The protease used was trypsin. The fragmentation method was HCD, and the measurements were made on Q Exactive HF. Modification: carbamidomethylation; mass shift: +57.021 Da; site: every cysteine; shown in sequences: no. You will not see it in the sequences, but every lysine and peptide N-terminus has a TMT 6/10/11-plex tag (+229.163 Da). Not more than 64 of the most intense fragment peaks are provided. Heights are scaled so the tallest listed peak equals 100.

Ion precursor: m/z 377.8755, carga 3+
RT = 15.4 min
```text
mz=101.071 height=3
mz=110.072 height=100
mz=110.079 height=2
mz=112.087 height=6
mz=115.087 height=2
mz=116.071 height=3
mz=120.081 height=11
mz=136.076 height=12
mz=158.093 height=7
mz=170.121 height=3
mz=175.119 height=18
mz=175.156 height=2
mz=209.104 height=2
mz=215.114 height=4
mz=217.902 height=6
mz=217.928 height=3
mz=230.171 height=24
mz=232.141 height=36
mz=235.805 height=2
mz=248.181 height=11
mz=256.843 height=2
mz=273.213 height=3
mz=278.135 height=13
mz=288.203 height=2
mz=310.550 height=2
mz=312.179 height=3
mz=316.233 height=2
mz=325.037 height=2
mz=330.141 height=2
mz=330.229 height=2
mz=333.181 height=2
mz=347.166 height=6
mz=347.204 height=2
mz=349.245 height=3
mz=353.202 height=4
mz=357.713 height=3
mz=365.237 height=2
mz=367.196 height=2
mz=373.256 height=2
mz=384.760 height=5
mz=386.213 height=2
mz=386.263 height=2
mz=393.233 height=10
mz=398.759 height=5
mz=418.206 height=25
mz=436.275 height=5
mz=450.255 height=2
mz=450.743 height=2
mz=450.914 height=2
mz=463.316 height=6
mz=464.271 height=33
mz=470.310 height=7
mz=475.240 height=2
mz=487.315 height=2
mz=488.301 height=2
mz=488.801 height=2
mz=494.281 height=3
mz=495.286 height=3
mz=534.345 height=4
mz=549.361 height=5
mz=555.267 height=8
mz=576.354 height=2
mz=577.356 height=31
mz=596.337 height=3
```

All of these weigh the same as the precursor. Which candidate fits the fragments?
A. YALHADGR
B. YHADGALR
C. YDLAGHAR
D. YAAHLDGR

Final answer: A, YALHADGR.

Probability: 99%
Fragment ions:
ion	m/z
y1	175.119
y2	232.141
y3	347.166
y4	418.206
y5	555.267
y5^2+	278.135
b1	393.233
b2	464.271
b3	577.356
b4^2+	357.713
b6^2+	450.743
y1-NH3	158.093
y2-NH3	215.114
y3-NH3	330.141
a1	365.237
a2	436.275
a3	549.361
int HA	209.104
immonium H	110.072
immonium R-NH3	112.087
immonium Y	136.076
intact tag	230.171